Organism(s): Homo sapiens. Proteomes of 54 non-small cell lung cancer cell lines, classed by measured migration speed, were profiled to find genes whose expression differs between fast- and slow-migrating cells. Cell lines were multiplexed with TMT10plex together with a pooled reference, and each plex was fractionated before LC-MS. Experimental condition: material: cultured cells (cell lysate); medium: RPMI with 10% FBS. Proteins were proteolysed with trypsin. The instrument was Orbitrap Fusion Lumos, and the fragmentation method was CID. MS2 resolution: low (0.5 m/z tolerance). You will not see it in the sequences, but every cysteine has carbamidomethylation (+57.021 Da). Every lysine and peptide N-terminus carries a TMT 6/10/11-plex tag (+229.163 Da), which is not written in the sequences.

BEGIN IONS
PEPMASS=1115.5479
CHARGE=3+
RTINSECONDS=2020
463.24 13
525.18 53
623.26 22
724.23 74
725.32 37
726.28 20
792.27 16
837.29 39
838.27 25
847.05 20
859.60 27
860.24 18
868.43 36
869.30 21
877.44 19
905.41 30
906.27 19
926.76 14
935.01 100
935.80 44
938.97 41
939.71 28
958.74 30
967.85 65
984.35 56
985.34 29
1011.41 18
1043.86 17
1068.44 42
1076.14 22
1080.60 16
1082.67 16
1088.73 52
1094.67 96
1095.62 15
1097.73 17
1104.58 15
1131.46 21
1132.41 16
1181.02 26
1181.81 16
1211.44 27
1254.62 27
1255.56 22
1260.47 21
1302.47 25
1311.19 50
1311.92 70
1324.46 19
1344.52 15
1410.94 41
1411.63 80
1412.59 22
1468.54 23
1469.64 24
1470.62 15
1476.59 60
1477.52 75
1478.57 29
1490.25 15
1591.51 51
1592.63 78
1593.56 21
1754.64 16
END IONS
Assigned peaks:
935.01 → b17++
1411.63 → b12+
724.23 → y4+
967.85 → y15++
1476.59 → y10+
984.35 → y6+
525.18 → b3+
1591.51 → y11+
1311.19 → b23++
1068.44 → y17++
1410.94 → y24++
938.97 → y14++
837.29 → y5+
725.32 → y4+ 13C
868.43 → b16-H2O++
905.41 → b7+
985.34 → y6+ 13C
1211.44 → y20-H2O++
1254.62 → b22++
1181.02 → b21++
1302.47 → b23-NH3++ or b23-H2O++
838.27 → y5+ 13C
1469.64 → b13+ 13C
1468.54 → b13+
623.26 → y3+
1412.59 → b12+ 13C
1131.46 → y7+
847.05 → y12++
877.44 → b16++ or a7+
1324.46 → b11+ or y22-H2O++
906.27 → b7+ 13C
1011.41 → y16++
1043.86 → b19++
792.27 → b6+
1132.41 → y7+ 13C
463.24 → y2+
Matches:
- HSAPGLLSM[+15.9949]ANSGPSTN[+0.9840]GCQFFITCSK 85%
- HSAP[+15.9949]GLLSMANSGPSTN[+0.9840]GCQFFITCSK 15%
Chemical formula: C137[13C]8H228N36[15N]2O46S3
Mass error: +5.3 ppm
Share of listed intensity explained: 60%
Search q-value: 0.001
Taxon: Homo sapiens
Precursor neutral mass: 3343.622 Da